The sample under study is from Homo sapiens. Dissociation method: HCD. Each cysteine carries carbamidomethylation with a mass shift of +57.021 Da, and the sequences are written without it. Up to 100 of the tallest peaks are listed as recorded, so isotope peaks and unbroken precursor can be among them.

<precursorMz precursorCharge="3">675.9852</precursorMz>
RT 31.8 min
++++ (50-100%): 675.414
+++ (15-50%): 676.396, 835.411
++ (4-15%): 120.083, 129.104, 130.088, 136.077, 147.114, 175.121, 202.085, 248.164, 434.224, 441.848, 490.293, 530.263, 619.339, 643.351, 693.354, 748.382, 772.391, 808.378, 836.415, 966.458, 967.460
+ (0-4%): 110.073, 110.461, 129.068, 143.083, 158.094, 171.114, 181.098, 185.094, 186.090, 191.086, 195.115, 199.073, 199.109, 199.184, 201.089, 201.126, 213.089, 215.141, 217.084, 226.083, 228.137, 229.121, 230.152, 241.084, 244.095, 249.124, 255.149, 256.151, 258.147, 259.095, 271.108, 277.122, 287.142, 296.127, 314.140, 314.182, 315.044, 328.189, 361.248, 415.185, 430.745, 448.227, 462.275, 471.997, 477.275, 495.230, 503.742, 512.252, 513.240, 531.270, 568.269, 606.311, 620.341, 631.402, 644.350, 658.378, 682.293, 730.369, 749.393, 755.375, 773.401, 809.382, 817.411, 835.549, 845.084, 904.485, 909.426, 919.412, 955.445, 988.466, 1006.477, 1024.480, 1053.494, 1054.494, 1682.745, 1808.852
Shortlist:
#1 KNATDLQ(deam)NSSMSEEELTK 95%
Chemical formula: C81H136N22O36S
Error: +6.4 ppm
Explained intensity: 34%
Bonds covered: 13 of 17
From protein: Peroxisomal biogenesis factor 19 (PEX19, P40855)
Protein positions: 138-155
Taxon: Homo sapiens
Precursor neutral mass: 2024.934 Da
Explained peaks: 129.104 is y1-H2O; 130.088 is y1-NH3; 147.114 is y1; 230.152 is y2-H2O; 248.164 is y2; 314.182 is b3; 361.248 is y3; 490.293 is y4; 512.252 is b5-H2O; 513.240 is b5-NH3; 530.263 is b5; 531.270 is b5 13C; 619.339 is y5; 620.341 is y5 13C; 643.351 is b6; 644.350 is b6 13C; 730.369 is y6-H2O; 748.382 is y6; 755.375 is b7-NH3; 772.391 is b7; 773.401 is b7 13C; 817.411 is y7-H2O; 835.411 is y7; 836.415 is y7 13C; 955.445 is b9-H2O; 966.458 is y8; 967.460 is y8 13C; 1053.494 is y9; 1054.494 is y9 13C